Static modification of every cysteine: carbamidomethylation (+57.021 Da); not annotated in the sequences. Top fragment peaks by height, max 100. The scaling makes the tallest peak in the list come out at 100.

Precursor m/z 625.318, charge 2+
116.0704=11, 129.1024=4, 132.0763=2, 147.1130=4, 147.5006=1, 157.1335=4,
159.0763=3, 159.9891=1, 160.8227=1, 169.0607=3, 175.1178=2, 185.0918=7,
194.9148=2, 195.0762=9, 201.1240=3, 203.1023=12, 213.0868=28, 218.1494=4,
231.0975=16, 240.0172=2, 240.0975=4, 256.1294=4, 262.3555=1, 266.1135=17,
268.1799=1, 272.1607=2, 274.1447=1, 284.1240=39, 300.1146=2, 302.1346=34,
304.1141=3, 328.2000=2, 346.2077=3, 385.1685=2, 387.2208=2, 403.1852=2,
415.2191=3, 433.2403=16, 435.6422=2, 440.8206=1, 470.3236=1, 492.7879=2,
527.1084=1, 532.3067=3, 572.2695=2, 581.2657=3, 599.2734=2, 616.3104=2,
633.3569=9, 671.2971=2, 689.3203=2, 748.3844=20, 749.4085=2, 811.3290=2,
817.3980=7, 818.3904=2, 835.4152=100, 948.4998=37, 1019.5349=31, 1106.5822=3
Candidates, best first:
1) [Acetyl]-TSAISDTVSQAK, probability 99%
Modifications: acetylation on the N-terminus; Elemental formula: C51H88N14O22; Monoisotopic mass: 1248.6198 Da; Intensity explained: 81%; Backbone bonds with an ion: 10 of 11; Protein match: Lactoperoxidase (LPO, P22079); Protein positions: 31-42; Precursor neutral mass: 1248.621 Da
Ion assignments:
116.0704	a1
129.1024	y1-H2O
147.1130	y1
159.0763	int(SA)
201.1240	y2-NH3
203.1023	a2
213.0868	b2-H2O
218.1494	y2
231.0975	b2
272.1607	int(SAI)
284.1240	b3-H2O
302.1346	b3
304.1141	int(SDT)
328.2000	y3-H2O
346.2077	y3
387.2208	a4
403.1852	int(SDTV)
415.2191	b4
433.2403	y4
532.3067	y5
616.3104	p-H2O++
633.3569	y6
748.3844	y7
817.3980	b8
818.3904	y8-NH3
835.4152	y8
948.4998	y9
1019.5349	y10

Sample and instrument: The sample under study is from Homo sapiens. Digestion enzyme: trypsin. The experiment used HCD for fragmentation.